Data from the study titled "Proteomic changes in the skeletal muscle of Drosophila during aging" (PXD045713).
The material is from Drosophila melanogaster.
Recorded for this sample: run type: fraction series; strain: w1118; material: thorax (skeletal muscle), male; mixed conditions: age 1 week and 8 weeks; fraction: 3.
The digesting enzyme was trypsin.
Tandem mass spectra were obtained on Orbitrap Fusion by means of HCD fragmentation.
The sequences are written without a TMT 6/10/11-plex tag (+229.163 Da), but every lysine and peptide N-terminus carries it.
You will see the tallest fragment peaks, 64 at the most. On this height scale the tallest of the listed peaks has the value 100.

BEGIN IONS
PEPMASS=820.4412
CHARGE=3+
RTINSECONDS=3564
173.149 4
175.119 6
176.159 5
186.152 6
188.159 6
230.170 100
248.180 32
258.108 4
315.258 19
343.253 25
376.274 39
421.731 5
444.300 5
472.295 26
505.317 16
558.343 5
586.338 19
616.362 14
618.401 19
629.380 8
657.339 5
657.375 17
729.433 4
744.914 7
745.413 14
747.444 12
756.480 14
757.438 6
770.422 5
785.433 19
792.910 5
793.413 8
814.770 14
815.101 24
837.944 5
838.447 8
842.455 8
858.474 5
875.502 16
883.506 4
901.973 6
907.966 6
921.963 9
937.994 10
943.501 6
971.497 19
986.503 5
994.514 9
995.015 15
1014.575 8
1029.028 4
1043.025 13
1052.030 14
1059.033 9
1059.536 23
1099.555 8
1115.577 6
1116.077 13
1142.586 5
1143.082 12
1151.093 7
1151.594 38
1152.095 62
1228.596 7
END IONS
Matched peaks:
376.274: y1+
505.317: y2+
618.401: y3+
747.444: y4+
875.502: y5+
616.362: y8++
744.914: y10++
837.944: y12++
901.973: y13++
994.514: y15++
1059.033: y16++
343.253: b1+
472.295: b2+
586.338: b3+
657.375: b4+
785.433: b5+
842.455: b6+
971.497: b7+
1099.555: b8+
1228.596: b9+
792.910: b12++
729.433: y4-H2O+
858.474: y5-NH3+
1014.575: y6-NH3+
315.258: a1+
444.300: a2+
558.343: a3+
629.380: a4+
757.438: a5+
943.501: a7+
814.770: parent-NH3+++
258.108: internal EQ
230.170: tag ion
793.413: b12++ isotope
815.101: parent-NH3+++ isotope
838.447: y12++ isotope
995.015: y15++ isotope
First choice: LENAQGEQESLRQELEK (0.99)
Formula: C98[13C]8H177N27[15N]2O37 | Precursor mass error: -2.1 ppm | Explained intensity: 62% | Backbone bonds with an ion: 14 of 16 | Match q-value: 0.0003 | From protein: Bruchpilot, isoform N (brp, A0ACD4DAP6) | Protein's organism: Drosophila melanogaster | Observed mass: 2458.302 Da